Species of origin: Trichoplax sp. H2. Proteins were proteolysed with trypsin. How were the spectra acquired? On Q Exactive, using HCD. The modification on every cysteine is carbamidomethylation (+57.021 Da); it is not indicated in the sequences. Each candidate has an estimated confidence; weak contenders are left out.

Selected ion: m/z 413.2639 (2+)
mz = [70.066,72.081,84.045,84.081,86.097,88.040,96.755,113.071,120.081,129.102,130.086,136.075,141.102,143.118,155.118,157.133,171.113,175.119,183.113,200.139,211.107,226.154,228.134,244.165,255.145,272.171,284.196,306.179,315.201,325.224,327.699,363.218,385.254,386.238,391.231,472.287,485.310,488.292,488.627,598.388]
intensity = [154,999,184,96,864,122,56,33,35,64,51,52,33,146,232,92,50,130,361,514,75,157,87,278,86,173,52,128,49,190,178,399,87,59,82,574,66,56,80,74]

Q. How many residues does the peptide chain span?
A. 8 residues long.

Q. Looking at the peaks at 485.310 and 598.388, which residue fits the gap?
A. The gap is 113.078, which matches leucine or isoleucine (L/I), residue mass 113.084.

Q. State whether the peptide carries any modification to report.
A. Nope.

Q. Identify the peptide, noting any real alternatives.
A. NILVAAPK
P(correct): 0.95
Also possible: NIVIAAPK [0.05]

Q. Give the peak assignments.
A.
70.066 P immonium
72.081 V immonium
84.081 K-NH3 immonium
86.097 L/I immonium
129.102 y(1)-H2O+
130.086 y(1)-NH3+
143.118 int VA-CO
171.113 int VA
200.139 a(2)+
211.107 b(2)-NH3+
226.154 y(2)-H2O+
228.134 b(2)+
244.165 y(2)+
284.196 int LVA
315.201 y(3)+
386.238 y(4)+
485.310 y(5)+
598.388 y(6)+